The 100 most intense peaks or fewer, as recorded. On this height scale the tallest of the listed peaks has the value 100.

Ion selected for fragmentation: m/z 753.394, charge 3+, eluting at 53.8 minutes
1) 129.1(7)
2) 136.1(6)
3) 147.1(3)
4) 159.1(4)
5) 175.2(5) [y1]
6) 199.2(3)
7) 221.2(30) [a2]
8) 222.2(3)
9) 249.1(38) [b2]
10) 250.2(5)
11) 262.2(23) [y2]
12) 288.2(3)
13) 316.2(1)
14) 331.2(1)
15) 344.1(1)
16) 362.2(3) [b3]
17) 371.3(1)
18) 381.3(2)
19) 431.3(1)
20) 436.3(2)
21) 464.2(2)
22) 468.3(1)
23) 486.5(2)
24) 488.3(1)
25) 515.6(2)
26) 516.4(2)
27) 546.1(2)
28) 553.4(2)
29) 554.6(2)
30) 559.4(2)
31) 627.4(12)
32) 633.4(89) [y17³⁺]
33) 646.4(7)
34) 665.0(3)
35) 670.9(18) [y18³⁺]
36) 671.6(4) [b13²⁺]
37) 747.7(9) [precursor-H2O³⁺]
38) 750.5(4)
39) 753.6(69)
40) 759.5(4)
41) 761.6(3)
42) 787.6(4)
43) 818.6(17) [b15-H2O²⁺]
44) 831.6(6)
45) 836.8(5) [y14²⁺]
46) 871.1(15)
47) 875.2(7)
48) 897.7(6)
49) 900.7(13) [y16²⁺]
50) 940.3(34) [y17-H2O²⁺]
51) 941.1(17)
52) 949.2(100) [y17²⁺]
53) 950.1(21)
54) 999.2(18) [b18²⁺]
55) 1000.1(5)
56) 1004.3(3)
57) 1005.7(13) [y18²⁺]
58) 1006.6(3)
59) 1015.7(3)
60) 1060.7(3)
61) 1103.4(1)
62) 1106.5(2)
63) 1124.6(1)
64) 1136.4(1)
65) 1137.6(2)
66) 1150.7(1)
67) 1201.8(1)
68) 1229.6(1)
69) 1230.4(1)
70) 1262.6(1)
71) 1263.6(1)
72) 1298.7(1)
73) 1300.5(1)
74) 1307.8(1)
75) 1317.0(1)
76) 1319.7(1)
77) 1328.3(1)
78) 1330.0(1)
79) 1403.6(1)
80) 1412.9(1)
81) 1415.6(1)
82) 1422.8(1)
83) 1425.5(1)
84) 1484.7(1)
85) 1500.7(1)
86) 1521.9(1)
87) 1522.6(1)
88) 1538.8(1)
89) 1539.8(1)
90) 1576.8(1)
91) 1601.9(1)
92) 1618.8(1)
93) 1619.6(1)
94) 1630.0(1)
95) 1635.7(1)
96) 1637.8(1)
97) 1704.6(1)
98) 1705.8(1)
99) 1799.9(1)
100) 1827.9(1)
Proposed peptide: TFLPGAGNEVLELRRPMDSR - 0.99
Calculated monoisotopic mass: 2257.1637 Da | Share of listed intensity explained: 60% | Cleavages seen: 7 of 19 | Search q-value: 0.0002 | Protein's organism: Mus musculus

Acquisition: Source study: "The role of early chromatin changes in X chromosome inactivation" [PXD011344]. The origin of the sample is Mus musculus. Experimental condition: strain: TX1072 female embryonic stem cell line or derived clone; material: embryonic stem cell nuclear extract; extract: anti-FLAG immunoprecipitation, on-bead digest. The protease used was trypsin. The peptide ions were fragmented by HCD; the mass spectrometer was Orbitrap Fusion. Fragments were measured at unit resolution, so match them within 0.5 m/z.